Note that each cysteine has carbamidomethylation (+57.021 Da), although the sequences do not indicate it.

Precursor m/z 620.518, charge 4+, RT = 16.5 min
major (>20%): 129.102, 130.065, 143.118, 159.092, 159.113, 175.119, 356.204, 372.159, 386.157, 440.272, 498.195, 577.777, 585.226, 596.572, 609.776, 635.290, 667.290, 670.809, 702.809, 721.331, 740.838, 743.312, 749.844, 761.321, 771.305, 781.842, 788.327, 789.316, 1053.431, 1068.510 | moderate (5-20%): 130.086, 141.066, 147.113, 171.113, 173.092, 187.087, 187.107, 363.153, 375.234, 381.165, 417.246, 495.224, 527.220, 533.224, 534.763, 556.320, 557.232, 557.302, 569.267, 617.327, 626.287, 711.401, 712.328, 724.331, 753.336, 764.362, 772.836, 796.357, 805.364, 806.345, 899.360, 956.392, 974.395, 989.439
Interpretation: EDDRSWQGTADGGM(+15.99)MDRDHKR (confidence 0.50); or EDDRSWQGTADGGMM(+15.99)DRDHKR (confidence 0.45)
Same sequence; the site is what is uncertain.
Precursor neutral mass: 2478.043 Da
Annotation, taking the likeliest candidate:
ion	m/z
Imm-W	159.092
y1	175.119
y5(2+)	356.204
b6-H2O(2+)	386.157
y3	440.272
b4-H2O	498.195
y10-CH4SO(2+)	577.777
b5-H2O	585.226
y10(2+)	609.776
y11-CH4SO(2+)	635.290
y11(2+)	667.290
y12-CH4SO(2+)	670.809
y12(2+)	702.809
y5	711.401
y13-CH4SO(2+)	721.331
y14-CH4SO(2+)	749.844
y13(2+)	753.336
a6	761.321
b6-H2O	771.305
y14-H2O(2+)	772.836
y14(2+)	781.842
b6	789.316
b7-H2O	899.360
b8-H2O	956.392
b8	974.395

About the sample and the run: The sample comes from Homo sapiens. Sample details: clinical group: histologically normal; time: fetal; material: ovary; extract: basic reversed-phase peptide fractionation; method: basic reversed-phase fractionation, LTQ Orbitrap Elite; fraction: 22. Proteins were digested with trypsin. Fragmentation method: HCD.